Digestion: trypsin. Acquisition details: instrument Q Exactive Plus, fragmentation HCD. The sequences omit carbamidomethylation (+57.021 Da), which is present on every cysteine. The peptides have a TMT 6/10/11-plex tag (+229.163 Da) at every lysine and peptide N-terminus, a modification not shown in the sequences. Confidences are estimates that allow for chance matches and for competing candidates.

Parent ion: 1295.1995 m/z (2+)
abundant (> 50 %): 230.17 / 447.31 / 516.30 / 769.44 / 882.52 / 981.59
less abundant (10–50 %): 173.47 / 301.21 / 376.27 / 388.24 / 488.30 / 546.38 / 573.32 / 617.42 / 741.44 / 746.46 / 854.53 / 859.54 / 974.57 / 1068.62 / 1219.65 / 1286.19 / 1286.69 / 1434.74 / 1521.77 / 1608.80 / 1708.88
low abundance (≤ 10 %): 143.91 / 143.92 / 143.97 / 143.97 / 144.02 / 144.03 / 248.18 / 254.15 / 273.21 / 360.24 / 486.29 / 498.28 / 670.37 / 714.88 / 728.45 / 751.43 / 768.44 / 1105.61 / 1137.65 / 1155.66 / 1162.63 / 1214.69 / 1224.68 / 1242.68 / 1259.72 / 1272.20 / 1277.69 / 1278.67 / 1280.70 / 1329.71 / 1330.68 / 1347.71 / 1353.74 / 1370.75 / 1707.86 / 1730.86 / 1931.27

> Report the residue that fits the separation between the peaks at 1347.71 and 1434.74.
That is a gap of 87.03, so it matches serine (S) (residue mass 87.03).

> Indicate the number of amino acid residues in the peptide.
22 residues in total.

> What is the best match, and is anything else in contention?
{"ASQGPVIVSSSQGGMDIEAVAK": "99%"}

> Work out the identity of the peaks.
y1 (376.27) | y2 (447.31) | y3 (546.38) | y4 (617.42) | y5 (746.46) | y6 (859.54) | y7 (974.57) | y8 (1105.61) | y9 (1162.63) | y10 (1219.65) | y11 (1347.71) | y12 (1434.74) | y13 (1521.77) | y14 (1608.80) | y15 (1707.86) | b1 (301.21) | b2 (388.24) | b3 (516.30) | b4 (573.32) | b5 (670.37) | b6 (769.44) | b7 (882.52) | b8 (981.59) | b9 (1068.62) | b10 (1155.66) | b11 (1242.68) | b12 (1370.75) | b16 (1730.86) | y5-H2O (728.45) | y11-H2O (1329.71) | y11-NH3 (1330.68) | b3-H2O (498.28) | b6-H2O (751.43) | b10-H2O (1137.65) | b11-H2O (1224.68) | a1 (273.21) | a2 (360.24) | a3 (488.30) | a6 (741.44) | a7 (854.53) | a11 (1214.69) | precursor-H2O^2 (1286.19) | precursor-NH3^2 (1286.69) | int. GPV (254.15) | cleaved tag (230.17) | y15 isotope (1708.88)

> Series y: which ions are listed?
y1, y2, y3, y4, y5, y6, y7, y8, y9, y10, y11, y12, y13, y14 and y15.

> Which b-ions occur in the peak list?
b1, b2, b3, b4, b5, b6, b7, b8, b9, b10, b11, b12 and b16.

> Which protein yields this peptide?
Succinate--CoA ligase [ADP-forming] subunit beta, mitochondrial (CTHT_0005390, G0RY46, Chaetomium thermophilum), residues 603 to 624.